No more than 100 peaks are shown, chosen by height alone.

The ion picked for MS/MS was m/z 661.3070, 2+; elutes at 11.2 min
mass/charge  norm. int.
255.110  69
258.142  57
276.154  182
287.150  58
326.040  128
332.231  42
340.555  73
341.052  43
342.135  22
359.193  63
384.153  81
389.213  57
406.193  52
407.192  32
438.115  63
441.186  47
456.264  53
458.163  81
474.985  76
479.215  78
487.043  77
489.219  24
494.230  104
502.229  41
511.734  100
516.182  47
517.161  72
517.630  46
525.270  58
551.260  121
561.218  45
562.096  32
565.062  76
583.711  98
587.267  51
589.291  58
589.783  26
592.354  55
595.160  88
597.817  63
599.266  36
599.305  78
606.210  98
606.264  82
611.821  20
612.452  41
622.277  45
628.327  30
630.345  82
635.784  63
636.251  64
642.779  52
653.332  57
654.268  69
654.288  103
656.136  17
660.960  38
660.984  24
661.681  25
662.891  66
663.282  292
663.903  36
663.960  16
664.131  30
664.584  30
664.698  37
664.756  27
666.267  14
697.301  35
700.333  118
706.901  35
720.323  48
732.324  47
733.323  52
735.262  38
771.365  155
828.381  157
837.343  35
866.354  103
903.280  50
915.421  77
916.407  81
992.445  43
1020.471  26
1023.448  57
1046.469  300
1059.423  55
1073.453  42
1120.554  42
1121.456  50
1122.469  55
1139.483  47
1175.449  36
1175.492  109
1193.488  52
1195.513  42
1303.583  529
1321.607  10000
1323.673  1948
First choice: AIDRDEAGSMEK
Confidence in the match: fairly high
Not ruled out: nothing close
Elemental formula: C52H88N16O22S
Theoretical neutral mass: 1320.5980 Da
Cleavages seen: 8 of 11
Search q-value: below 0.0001
Peak annotations: 276.15 y2, 494.23 y4, 551.26 y5, 622.28 y6, 866.35 y8, 511.73 y9^2, 456.26 b4, 700.33 b6, 771.37 b7, 828.38 b8, 915.42 b9, 1046.47 b10, 1175.49 b11, 258.14 y2-H2O, 733.32 y7-H2O, 1321.61 precursor

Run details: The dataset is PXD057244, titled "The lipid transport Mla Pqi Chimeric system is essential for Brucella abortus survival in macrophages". The analysed material came from Brucella abortus. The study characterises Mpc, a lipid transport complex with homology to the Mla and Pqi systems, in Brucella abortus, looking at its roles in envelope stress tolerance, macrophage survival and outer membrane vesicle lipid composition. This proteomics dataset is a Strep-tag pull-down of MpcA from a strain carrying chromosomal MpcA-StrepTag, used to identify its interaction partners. Conditions of this sample: material: cell lysate; extract: Strep-tag affinity pull-down of MpcA (MagStrep XT beads). Digestion was done with trypsin. MS instrument: timsTOF Pro.